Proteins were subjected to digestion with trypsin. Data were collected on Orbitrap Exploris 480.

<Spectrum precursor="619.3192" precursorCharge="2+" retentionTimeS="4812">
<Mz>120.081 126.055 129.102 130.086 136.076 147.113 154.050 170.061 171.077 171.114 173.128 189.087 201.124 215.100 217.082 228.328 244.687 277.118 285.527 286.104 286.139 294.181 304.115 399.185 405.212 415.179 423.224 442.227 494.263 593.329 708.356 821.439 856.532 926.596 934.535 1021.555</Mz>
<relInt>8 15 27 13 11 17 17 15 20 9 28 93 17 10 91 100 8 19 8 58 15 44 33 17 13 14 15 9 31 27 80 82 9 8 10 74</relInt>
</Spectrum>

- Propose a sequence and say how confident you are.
  SESLIDVAEFK [99%]

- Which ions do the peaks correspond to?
  120.081	immonium F
129.102	y1-H2O
130.086	y1-NH3
147.113	y1
171.114	internal-VA
173.128	internal-SL-CO
189.087	a2
201.124	internal-SL
217.082	b2
277.118	internal-EF
286.104	b3-H2O
286.139	internal-DVA
294.181	y2
304.115	b3
399.185	b4-H2O
405.212	y3-H2O
423.224	y3
494.263	y4
593.329	y5
708.356	y6
821.439	y7
1021.555	y9